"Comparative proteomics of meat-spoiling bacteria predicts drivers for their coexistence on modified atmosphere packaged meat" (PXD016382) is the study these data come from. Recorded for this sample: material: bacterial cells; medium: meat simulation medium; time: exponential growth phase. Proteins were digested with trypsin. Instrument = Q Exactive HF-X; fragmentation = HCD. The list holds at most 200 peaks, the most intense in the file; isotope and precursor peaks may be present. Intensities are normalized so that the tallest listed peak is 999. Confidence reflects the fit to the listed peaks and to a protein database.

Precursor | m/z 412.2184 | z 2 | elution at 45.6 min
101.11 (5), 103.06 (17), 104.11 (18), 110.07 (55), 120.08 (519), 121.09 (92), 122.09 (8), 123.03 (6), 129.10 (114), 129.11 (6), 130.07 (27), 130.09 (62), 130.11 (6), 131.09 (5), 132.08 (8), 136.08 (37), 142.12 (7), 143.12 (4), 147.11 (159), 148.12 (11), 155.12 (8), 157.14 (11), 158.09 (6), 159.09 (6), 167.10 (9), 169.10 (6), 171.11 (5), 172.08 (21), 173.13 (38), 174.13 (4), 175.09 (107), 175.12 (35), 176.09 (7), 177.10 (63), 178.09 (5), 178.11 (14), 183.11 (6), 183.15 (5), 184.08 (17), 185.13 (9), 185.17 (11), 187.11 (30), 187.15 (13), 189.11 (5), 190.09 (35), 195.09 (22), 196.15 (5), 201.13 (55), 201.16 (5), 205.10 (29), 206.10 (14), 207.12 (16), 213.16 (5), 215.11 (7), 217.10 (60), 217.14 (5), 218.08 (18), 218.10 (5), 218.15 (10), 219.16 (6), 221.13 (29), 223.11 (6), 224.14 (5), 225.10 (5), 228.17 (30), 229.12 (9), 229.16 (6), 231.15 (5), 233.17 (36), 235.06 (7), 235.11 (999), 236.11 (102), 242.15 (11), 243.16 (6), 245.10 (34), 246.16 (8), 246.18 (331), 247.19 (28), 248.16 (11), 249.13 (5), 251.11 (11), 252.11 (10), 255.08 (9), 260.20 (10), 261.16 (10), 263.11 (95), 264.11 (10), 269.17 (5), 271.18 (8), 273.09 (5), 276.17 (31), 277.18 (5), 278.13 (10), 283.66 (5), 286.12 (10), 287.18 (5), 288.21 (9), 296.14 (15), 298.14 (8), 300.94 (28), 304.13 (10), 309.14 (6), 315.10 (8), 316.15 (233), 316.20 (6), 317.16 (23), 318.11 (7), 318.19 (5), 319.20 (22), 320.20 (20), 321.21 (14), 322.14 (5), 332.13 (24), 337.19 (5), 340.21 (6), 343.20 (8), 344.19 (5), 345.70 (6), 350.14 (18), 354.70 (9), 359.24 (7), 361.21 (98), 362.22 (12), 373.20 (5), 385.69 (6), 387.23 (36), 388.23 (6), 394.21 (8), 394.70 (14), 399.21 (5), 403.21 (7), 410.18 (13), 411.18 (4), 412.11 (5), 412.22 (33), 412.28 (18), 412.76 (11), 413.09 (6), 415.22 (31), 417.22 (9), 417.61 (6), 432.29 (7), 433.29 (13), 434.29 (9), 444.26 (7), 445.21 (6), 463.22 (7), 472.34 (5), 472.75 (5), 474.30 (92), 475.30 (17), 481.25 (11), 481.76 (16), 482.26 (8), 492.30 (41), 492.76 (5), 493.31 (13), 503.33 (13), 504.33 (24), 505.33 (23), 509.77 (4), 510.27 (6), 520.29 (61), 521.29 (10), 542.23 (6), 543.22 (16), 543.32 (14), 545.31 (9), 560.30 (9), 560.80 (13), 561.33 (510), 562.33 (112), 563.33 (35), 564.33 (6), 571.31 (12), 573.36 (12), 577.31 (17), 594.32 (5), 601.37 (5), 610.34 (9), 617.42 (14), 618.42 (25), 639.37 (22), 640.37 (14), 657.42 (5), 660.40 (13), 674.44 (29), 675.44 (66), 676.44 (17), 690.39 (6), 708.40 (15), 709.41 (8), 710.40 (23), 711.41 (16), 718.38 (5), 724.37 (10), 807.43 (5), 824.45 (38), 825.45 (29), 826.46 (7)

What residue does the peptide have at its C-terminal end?
It is lysine (K).

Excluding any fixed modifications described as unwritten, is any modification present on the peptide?
No, none.

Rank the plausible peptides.
DFSLDVK - 99%

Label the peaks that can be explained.
147.11 is y1 | 246.18 is y2 | 361.21 is y3 | 474.30 is y4 | 561.33 is y5 | 708.40 is y6 | 354.70 is y6++ | 263.11 is b2 | 350.14 is b3 | 463.22 is b4 | 129.10 is y1-H2O | 130.09 is y1-NH3 | 228.17 is y2-H2O | 229.16 is y2-NH3 | 343.20 is y3-H2O | 344.19 is y3-NH3 | 543.32 is y5-H2O | 690.39 is y6-H2O | 345.70 is y6-H2O++ | 245.10 is b2-H2O | 332.13 is b3-H2O | 445.21 is b4-H2O | 235.11 is a2 | 322.14 is a3 | 403.21 is precursor-H2O++ | 173.13 is SL-CO internal | 183.11 is SL-H2O internal | 187.11 is DV-CO internal | 201.13 is SL internal | 215.11 is DV internal | 229.12 is LD internal | 298.14 is SLD-H2O internal | 316.15 is SLD internal | 415.22 is SLDV internal | 101.11 is imm. K | 120.08 is imm. F | 121.09 is imm. F isotope | 122.09 is imm. F 2nd isotope | 131.09 is y1-NH3 isotope | 148.12 is y1 isotope | 174.13 is SL-CO internal isotope | 236.11 is a2 isotope | 247.19 is y2 isotope | 264.11 is b2 isotope | 317.16 is SLD internal isotope | 362.22 is y3 isotope | 475.30 is y4 isotope | 562.33 is y5 isotope | 709.41 is y6 isotope
Further peaks fit a co-eluting peptide: ITGHNAFGFLR (3+), giving 175.12 is y1 | 288.21 is y2 | 492.30 is y4 | 639.37 is y5 | 710.40 is y6 | 824.45 is y7